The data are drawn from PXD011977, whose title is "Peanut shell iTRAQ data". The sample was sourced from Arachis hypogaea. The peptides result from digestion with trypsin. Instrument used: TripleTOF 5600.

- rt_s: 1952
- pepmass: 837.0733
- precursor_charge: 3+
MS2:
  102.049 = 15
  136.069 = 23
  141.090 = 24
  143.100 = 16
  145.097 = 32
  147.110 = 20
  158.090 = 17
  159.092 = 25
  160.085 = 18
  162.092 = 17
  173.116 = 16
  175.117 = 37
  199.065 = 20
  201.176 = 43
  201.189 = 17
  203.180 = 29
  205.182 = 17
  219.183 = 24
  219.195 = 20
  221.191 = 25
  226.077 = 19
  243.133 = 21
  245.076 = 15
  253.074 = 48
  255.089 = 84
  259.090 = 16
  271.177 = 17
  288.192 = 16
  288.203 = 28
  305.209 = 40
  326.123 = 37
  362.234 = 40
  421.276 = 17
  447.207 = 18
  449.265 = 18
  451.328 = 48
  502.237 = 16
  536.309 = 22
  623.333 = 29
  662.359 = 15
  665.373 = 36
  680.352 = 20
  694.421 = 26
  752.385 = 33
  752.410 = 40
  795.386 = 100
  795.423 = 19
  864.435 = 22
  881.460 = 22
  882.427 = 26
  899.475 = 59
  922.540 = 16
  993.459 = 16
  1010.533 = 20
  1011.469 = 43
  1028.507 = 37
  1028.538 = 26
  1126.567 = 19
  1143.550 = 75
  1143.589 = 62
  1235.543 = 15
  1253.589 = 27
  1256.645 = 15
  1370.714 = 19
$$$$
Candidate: (+304.21)-GSSSGDSEQNIDEFSFTELR - 0.99
Elemental formula: C98[13C]7H161N28[15N]O42
Calculated monoisotopic mass: 2508.1559 Da
Error: +16.8 ppm
Explained intensity: 39%
Neutral mass: 2508.198 Da
Fragment matches: 795.386 is b6 | 1143.550 is y9 | 899.475 is y7 | 1011.469 is b8 | 362.234 is b1 | 1028.507 is y8 | 175.117 is y1 | 665.373 is y5 | 752.385 is y6 | 623.333 is b4 | 288.203 is y2 | 882.427 is b7 | 881.460 is y7-H2O | 536.309 is b3 | 680.352 is b5 | 449.265 is b2 | 421.276 is a2 | 271.177 is y2-NH3 | 158.090 is y1-NH3 | 993.459 is b8-H2O | 1235.543 is b10-H2O